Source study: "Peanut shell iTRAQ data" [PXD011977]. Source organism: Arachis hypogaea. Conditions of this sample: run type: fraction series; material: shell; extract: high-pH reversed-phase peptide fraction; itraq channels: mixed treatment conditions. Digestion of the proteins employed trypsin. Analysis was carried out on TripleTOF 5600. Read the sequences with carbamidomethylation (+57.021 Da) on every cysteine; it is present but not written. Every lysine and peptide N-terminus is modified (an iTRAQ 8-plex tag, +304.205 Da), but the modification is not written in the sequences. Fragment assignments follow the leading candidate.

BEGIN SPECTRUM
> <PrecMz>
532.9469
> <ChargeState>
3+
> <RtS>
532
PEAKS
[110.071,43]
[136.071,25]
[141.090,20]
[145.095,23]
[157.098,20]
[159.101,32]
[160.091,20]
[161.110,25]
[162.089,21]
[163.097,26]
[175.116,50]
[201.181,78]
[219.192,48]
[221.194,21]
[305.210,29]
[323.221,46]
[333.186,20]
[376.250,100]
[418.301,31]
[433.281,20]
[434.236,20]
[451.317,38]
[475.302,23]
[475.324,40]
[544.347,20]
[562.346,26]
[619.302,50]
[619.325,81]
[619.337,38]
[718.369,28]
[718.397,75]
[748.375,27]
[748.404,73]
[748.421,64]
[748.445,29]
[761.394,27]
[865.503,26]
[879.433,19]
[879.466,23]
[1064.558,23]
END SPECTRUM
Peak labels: 175.116 (y1); 333.186 (y3); 434.236 (y4); 619.325 (y6); 718.397 (y7); 376.250 (b1); 475.324 (b2); 562.346 (b3); 748.421 (b5); 879.466 (b6); 544.347 (b3-H2O)
Interpretation: AVSEGMVGQTSAR
Probability correct: 99%
Mods: only the fixed ones | Molecular formula: C58[13C]7H113N20[15N]O23S | Calculated monoisotopic mass: 1595.8244 Da | Cleavages seen: 9 of 12 | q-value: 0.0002 | Neutral mass: 1595.819 Da | Residues the ladder does not order: E4-G5, G8-Q9, S11-A12